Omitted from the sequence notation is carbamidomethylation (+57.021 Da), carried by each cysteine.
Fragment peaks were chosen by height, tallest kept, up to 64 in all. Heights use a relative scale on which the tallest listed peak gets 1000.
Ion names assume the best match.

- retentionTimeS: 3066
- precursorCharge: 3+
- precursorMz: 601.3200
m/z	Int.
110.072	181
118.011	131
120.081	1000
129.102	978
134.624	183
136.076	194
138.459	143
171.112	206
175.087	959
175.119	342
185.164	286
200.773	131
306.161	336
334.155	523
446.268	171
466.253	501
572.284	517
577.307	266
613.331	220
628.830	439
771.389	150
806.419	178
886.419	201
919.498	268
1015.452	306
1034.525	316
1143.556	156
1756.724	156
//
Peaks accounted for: y1 +R 175.119; y4 +VTA 446.268; y5 +M 577.307; y7 +GH 771.389; y8 +D 886.419; y9 +E 1015.452; y10 +K 1143.556; y10 2+ 572.284; y11 2+ +I 628.830; b2 +FW 334.155; b10 2+ 613.331; a2 306.161; immonium H 110.072; immonium F 120.081
Leading candidate: FWLVIKEDGHMVTAR
Reliability: 0.99
Lower-ranked matches: none found
Calculated monoisotopic mass: 1800.9345 Da
Precursor error: +2.0 ppm
Bonds covered: 9 of 14
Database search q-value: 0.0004
Protein: Mitochondrial amidoxime reducing component 2 (MTARC2, Q969Z3)
Location: 92-106
Order not fixed by the main ion series: F1-W2, L3-V4, G9-H10, V12-A14

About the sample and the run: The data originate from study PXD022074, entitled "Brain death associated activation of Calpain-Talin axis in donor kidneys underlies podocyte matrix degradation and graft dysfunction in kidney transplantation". Sample: Homo sapiens. Experimental condition: run type: fraction series; material: kidney cortex biopsy, pooled; fraction: gel slice 16. The digesting enzyme was trypsin. Source instrument: Q Exactive HF.